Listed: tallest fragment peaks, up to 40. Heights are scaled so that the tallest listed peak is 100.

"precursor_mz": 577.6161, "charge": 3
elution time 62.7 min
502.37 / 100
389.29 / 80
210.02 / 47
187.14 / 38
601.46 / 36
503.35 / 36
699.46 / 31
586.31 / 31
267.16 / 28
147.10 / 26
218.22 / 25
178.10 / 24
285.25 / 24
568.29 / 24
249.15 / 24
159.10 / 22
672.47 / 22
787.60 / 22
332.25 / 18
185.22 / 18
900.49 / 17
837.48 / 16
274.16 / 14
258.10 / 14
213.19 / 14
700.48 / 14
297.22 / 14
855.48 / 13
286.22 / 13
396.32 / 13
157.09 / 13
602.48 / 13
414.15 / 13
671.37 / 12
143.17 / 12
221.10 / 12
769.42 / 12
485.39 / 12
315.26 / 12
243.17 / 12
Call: EHFGDLSSADAVLGNAK (99%)
Calculated monoisotopic mass: 1729.8271 Da | Bond coverage: 12 of 16 | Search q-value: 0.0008 | Observed mass: 1729.826 Da | Cleavage: one end was not made by the enzyme | Order not shown by the fragments: E1-H2, G4-D5, S7-A9
Peak assignments:
502.37 / 100 "y5"
389.29 / 80 "y4"
210.02 / 47 "?"
187.14 / 38 "?"
601.46 / 36 "y6"
503.35 / 36 "y5 iso1"
699.46 / 31 "b6"
586.31 / 31 "b5"
267.16 / 28 "b2"
147.10 / 26 "y1"
218.22 / 25 "y2"
178.10 / 24 "?"
285.25 / 24 "?"
568.29 / 24 "b5-H2O"
249.15 / 24 "b2-H2O"
159.10 / 22 "?"
672.47 / 22 "y7"
787.60 / 22 "y8"
332.25 / 18 "y3"
185.22 / 18 "?"
900.49 / 17 "?"
837.48 / 16 "?"
274.16 / 14 "?"
258.10 / 14 "?"
213.19 / 14 "?"
700.48 / 14 "?"
297.22 / 14 "?"
855.48 / 13 "?"
286.22 / 13 "?"
396.32 / 13 "b3-H2O"
157.09 / 13 "?"
602.48 / 13 "y6 iso1"
414.15 / 13 "b3"
671.37 / 12 "a6"
143.17 / 12 "?"
221.10 / 12 "?"
769.42 / 12 "?"
485.39 / 12 "y5-NH3"
315.26 / 12 "y3-NH3"
243.17 / 12 "?"

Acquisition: The protease here was trypsin. Fragmentation mode: HCD. Fragment masses are of low resolution, good to about 0.5 m/z.